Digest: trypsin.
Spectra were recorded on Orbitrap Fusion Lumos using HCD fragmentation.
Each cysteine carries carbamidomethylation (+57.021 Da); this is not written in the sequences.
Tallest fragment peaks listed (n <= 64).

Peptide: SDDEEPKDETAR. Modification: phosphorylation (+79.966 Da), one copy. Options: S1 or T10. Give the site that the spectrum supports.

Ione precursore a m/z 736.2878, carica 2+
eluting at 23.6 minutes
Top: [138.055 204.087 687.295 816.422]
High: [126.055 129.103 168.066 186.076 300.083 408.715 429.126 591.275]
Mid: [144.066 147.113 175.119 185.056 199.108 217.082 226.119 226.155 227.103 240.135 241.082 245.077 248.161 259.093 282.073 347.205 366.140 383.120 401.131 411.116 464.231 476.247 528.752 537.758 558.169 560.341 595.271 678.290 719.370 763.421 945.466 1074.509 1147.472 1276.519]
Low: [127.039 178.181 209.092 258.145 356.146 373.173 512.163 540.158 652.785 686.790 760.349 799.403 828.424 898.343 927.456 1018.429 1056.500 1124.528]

S1 fits y7++ at 408.715, y5 at 591.275 and y7 at 816.422; the alternative, T10, fails to. The site is S1: S[+79.9663]DDEEPKDETAR.

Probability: 0.99
Peak annotations: 816.422 y7, 687.295 precursor-H3PO4++, 300.083 b3-H3PO4, 408.715 y7++, 429.126 b4-H3PO4, 591.275 y5, 945.466 y8, 476.247 y4, 464.231 y8-H2O++, 175.119 y1, 595.271 y10++, 199.108 internal-EP-CO, 1074.509 y9, 227.103 internal-EP, 537.758 y9++, 719.370 y6, 558.169 b5-H3PO4, 259.093 internal-EE, 347.205 y3, 245.077 internal-DE, 528.752 y9-H2O++, 226.155 internal-PK, 241.082 internal-EE-H2O, 185.056 b2-H3PO4, 217.082 internal-DE-CO, 927.456 y8-H2O, 209.092 internal-EP-H2O, 898.343 b8-H3PO4, 799.403 y7-NH3, 356.146 internal-EEP, 373.173 internal-KDE, 1056.500 y9-H2O, 652.785 y11++